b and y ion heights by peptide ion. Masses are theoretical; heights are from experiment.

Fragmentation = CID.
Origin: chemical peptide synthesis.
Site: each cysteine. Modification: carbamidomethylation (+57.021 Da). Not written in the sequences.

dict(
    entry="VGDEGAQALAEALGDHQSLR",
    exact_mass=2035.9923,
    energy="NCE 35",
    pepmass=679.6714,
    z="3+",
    mz_values=np.array([252.150,272.124,288.203,320.680,375.235,378.193,401.167,406.704,458.188,463.246,498.765,503.294,529.225,563.286,598.805,640.353,655.347,657.284,690.865,728.321,755.379,767.860,790.413,812.401,831.890,841.405,875.406,912.442,925.485,931.948,996.522,1041.485,1112.522,1125.565,1196.602,1225.606,1309.686,1397.654]),
    intensity_values=np.array([1,15,1,5,7,1,17,3,4,5,11,9,12,9,25,15,43,26,60,14,100,4,61,23,6,7,8,13,9,3,4,3,2,2,2,1,1,3]),
    label=["y4++","b3","y2","y5++","y3","y6++","b4","y7++","b5","y8++","y9++","y4","b6","y10++","y11++","y5","y12++","b7","y13++","b8","y6","b16++","y15++","y7","b17++","b9","b18++","b10","y8","b19++","y9","b11","b12","y10","y11","b13","y12","b15"]
)

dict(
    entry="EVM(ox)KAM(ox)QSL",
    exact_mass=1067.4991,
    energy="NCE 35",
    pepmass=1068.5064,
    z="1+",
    mz_values=np.array([347.193,376.154,494.228,504.249,565.265,575.286,693.360,722.321,840.395,850.380,937.412,939.464]),
    intensity_values=np.array([9,14,11,19,11,46,61,47,64,100,50,13]),
    label=["y3","b3","y4","b4","y5","b5","y6","b6","y7","b7","b8","y8"]
)

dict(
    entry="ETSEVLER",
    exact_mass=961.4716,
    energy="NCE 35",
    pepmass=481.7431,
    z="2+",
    mz_values=np.array([175.119,231.098,258.661,304.162,318.130,323.182,366.698,417.222,417.246,447.172,516.314,546.241,645.357,659.325,732.389,788.367,833.436]),
    intensity_values=np.array([13,3,1,43,1,1,8,100,100,2,44,2,5,1,12,1,1]),
    label=["y1","b2","y4++","y2","b3","y5++","y6++","y7++","y3","b4","y4","b5","y5","b6","y6","b7","y7"]
)

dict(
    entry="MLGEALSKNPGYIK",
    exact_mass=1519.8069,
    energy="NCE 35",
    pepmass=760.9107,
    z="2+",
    mz_values=np.array([245.132,260.197,302.153,410.240,423.260,431.196,480.282,502.233,510.298,521.273,545.816,577.334,610.338,615.317,631.316,638.848,691.377,695.390,702.349,819.472,830.444,906.504,944.487,1019.588,1041.540,1090.625,1098.561,1219.668,1261.625,1276.690,1374.709,1389.774]),
    intensity_values=np.array([10,13,8,2,7,24,10,18,7,1,24,75,21,30,15,100,69,34,24,32,20,94,45,72,2,63,9,5,31,21,21,1]),
    label=["b2","y2","b3","y7++","y3","b4","y4","b5","y9++","b10++","y10++","y5","y11++","b6","b12++","y12++","y6","y13++","b7","y7","b8","y8","b9","y9","b10","y10","b11","y11","b12","y12","b13","y13"]
)

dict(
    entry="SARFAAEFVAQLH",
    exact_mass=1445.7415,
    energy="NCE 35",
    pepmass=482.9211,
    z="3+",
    mz_values=np.array([156.077,159.076,199.113,234.632,267.145,269.161,284.166,302.664,315.178,357.700,367.185,397.219,422.222,440.719,457.740,468.257,490.253,493.259,525.772,533.283,567.325,589.801,604.320,644.844,646.343,680.362,714.393,733.363,843.436,880.431,914.473,979.500,1178.595]),
    intensity_values=np.array([2,1,1,3,1,6,10,4,1,31,17,14,5,48,1,100,19,1,15,2,29,5,6,2,6,1,9,21,1,18,1,1,1]),
    label=["y1","b2","y3++","y4++","b5++","y2","y5++","b6++","b3","y6++","b7++","y3","y7++","b8++","y8++","y4","b9++","y9++","b10++","b5","y5","b11++","b6","y11++","b12++","y12++","y6","b7","y7","b8","y8","b9","b11"]
)

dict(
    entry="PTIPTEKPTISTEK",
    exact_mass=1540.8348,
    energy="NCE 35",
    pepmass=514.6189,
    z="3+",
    mz_values=np.array([147.113,189.105,199.108,232.621,276.155,289.163,312.192,339.687,377.203,384.219,388.213,409.245,432.745,452.261,464.235,483.269,510.292,516.782,539.811,567.306,577.319,583.327,615.832,639.335,672.374,678.367,698.372,722.898,767.430,775.420,864.483,903.515,965.530,1032.557,1078.614,1133.605,1165.646,1230.658,1266.694]),
    intensity_values=np.array([1,1,7,1,1,1,4,1,1,1,15,1,1,2,2,1,1,1,1,3,2,1,100,5,36,2,1,18,3,21,1,1,1,1,1,1,1,1,1]),
    label=["y1","y3++","b2","y4++","y2","y5++","b3","y6++","y3","b7++","y7++","b4","b8++","y8++","y4","b9++","b5","y9++","b10++","y10++","y5","b11++","y11++","b6","y12++","y6","b13++","y13++","b7","y7","b8","y8","b9","y9","b10","y10","b11","y11","b12"]
)

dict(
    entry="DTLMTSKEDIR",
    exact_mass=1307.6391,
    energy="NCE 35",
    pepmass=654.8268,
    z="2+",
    mz_values=np.array([217.082,288.203,330.166,374.203,389.194,403.230,424.727,461.206,490.247,511.229,532.273,546.790,562.254,567.771,597.313,660.367,747.400,777.381,848.447,906.424,979.488,1021.451,1092.572,1134.535,1193.620]),
    intensity_values=np.array([1,75,3,1,1,2,1,1,5,1,4,6,2,1,11,1,9,1,19,6,9,100,1,1,1]),
    label=["b2","y2","b3","y6++","b7++","y3","y7++","b4","y8++","b9++","y4","y9++","b5","b10++","y10++","y5","y6","b7","y7","b8","y8","b9","y9","b10","y10"]
)

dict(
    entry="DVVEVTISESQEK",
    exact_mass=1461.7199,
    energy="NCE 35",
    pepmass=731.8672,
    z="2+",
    mz_values=np.array([215.103,276.155,314.171,354.164,404.214,443.214,461.230,491.246,542.282,575.285,620.289,624.820,643.330,674.354,707.321,756.414,820.405,843.446,921.452,972.488,1020.521,1059.520,1149.563,1187.579,1248.632,1316.622]),
    intensity_values=np.array([3,4,9,1,14,22,1,39,42,1,52,36,23,3,100,17,36,31,80,11,25,19,22,6,6,13]),
    label=["b2","y2","b3","y6++","y3","b4","y8++","y4","b5","y10++","y5","y11++","b6","y12++","y6","b7","y7","b8","y8","b9","y9","b10","y10","b11","y11","b12"]
)

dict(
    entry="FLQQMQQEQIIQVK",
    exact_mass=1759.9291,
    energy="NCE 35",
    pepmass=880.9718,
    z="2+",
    mz_values=np.array([246.181,261.160,374.240,389.218,429.258,487.324,493.287,517.277,600.408,622.837,648.317,686.866,728.466,750.896,776.376,857.509,904.435,985.568,1033.477,1113.626,1161.536,1244.667,1274.620,1372.725,1387.704,1500.784,1515.762,1614.831]),
    intensity_values=np.array([1,2,54,13,1,73,1,14,36,2,35,6,36,67,24,54,16,59,26,87,29,64,79,47,100,4,36,26]),
    label=["y2","b2","y3","b3","y7++","y4","y8++","b4","y5","y10++","b5","y11++","y6","y12++","b6","y7","b7","y8","b8","y9","b9","y10","b10","y11","b11","y12","b12","b13"]
)

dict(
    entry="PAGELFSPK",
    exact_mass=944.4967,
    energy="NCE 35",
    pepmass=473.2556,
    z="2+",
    mz_values=np.array([147.113,169.097,226.119,244.166,296.179,331.198,355.161,389.211,424.729,468.245,478.266,591.350,615.314,702.346,720.393,777.414,799.398,848.451]),
    intensity_values=np.array([1,16,7,12,1,14,12,1,1,1,4,20,8,6,5,100,1,48]),
    label=["y1","b2","b3","y2","y5++","y3","b4","y7++","y8++","b5","y4","y5","b6","b7","y6","y7","b8","y8"]
)

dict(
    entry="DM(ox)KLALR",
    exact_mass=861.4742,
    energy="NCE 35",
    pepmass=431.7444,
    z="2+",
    mz_values=np.array([175.119,252.628,263.070,288.147,288.203,300.713,344.689,359.240,374.231,391.165,472.324,504.249,575.286,600.419,688.370,747.455]),
    intensity_values=np.array([4,1,7,3,3,3,1,15,100,11,21,4,1,21,2,1]),
    label=["y1","b4++","b2","b5++","y2","y5++","b6++","y3","y6++","b3","y4","b4","b5","y5","b6","y6"]
)

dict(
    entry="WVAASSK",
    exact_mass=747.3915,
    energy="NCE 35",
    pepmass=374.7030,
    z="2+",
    mz_values=np.array([147.113,232.129,234.145,281.663,286.155,321.177,357.192,392.214,428.229,463.251,515.261,562.320,602.293]),
    intensity_values=np.array([52,1,32,1,43,2,31,5,2,100,44,8,25]),
    label=["y1","y5++","y2","y6++","b2","y3","b3","y4","b4","y5","b5","y6","b6"]
)

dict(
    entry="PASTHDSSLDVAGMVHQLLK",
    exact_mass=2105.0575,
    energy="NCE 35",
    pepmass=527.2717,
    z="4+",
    mz_values=np.array([169.097,187.144,213.471,246.494,247.622,251.173,256.129,260.197,290.174,305.135,309.181,319.703,348.651,357.177,365.883,369.237,373.281,392.167,404.225,434.757,441.920,448.709,463.268,494.236,498.787,499.941,501.340,506.223,535.916,538.284,548.321,555.757,578.602,583.970,591.275,605.834,609.263,616.297,617.652,619.786,638.398,646.663,653.991,662.376,670.342,685.306,696.295,705.892,734.840,737.467,749.408,783.327,803.370,806.922,867.399,868.507,875.451,896.411,923.941,925.529,969.491,996.566,1011.438,1095.634,1110.506,1181.543,1210.661,1238.565,1369.605,1468.674]),
    intensity_values=np.array([6,3,1,1,12,1,1,9,1,40,1,13,21,2,1,15,6,11,3,22,9,6,34,10,65,6,25,100,3,1,26,19,26,20,16,62,6,6,6,34,60,88,1,19,82,11,5,44,4,29,56,7,3,24,15,9,3,4,28,30,1,12,11,2,2,1,1,2,1,1]),
    label=["b2","y3++","y5+++","y6+++","b5++","y4++","b3","y2","y7+++","b6++","y8+++","y5++","b7++","b4","y10+++","y6++","y3","b8++","y11+++","y7++","y12+++","b9++","y8++","b5","y9++","y14+++","y4","b10++","b16+++","y15+++","y10++","b11++","b17+++","y16+++","b12++","y11++","b6","b18+++","y17+++","b13++","y5","y18+++","b19+++","y12++","y19+++","b14++","b7","y13++","b15++","y6","y14++","b8","b16++","y15++","b17++","y7","y16++","b9","b18++","y8","y18++","y9","b10","y10","b11","b12","y11","b13","b14","b15"]
)

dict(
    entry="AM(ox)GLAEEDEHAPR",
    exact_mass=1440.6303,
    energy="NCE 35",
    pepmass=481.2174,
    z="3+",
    mz_values=np.array([172.108,175.119,219.080,240.638,272.172,276.101,305.159,343.209,362.672,389.185,427.194,460.222,491.715,527.233,550.222,583.775,589.265,609.310,612.286,634.267,685.804,718.308,724.337,833.335,853.380,962.377,982.422,1053.460,1099.436]),
    intensity_values=np.array([1,1,4,1,3,2,2,3,2,3,5,17,6,16,1,6,1,1,100,1,1,1,1,1,1,1,1,1,1]),
    label=["y3++","y1","b2","y4++","y2","b3","y5++","y3","y6++","b4","y7++","b5","y8++","y9++","b10++","y10++","b6","y5","y11++","b12++","y12++","b7","y6","b8","y7","b9","y8","y9","b10"]
)